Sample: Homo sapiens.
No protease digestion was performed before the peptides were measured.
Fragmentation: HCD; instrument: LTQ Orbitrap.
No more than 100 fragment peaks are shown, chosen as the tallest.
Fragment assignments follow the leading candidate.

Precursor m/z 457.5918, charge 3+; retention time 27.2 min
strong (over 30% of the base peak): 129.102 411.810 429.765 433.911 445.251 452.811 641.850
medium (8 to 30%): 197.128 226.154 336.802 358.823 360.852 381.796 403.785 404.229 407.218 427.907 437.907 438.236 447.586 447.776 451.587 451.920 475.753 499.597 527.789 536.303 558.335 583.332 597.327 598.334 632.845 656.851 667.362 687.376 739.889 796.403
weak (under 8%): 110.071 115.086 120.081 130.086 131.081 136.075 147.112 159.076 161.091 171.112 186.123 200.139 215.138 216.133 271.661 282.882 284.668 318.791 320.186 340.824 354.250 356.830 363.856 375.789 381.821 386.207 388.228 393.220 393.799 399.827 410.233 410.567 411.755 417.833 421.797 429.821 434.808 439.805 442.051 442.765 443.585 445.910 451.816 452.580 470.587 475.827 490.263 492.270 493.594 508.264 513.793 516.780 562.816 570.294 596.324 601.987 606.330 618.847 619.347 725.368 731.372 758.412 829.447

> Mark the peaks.
161.091 y2 +AA; 388.228 y4 +AR; 445.251 y5 +G; 558.335 y6 +L; 687.376 y7 +E; 758.412 y8 +A; 829.447 y9 +A; 433.911 y13^3; 159.076 b2 +AS; 271.661 b5^2 +ARR; 407.218 b8^2 +AAE; 492.270 b10^2 +LG; 527.789 b11^2 +A; 562.816 y11-NH3^2; 598.334 y12-NH3^2; 641.850 y13-NH3^2; 596.324 b6-NH3; 667.362 b7-NH3; 796.403 b8-NH3; 597.327 b12-NH3^2; 632.845 b13-NH3^2; 131.081 a2; 451.587 precursor-H2O^3; 451.920 precursor-H2O^3 iso1

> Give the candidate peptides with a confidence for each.
ASARRAAELGARAA
How sure: firm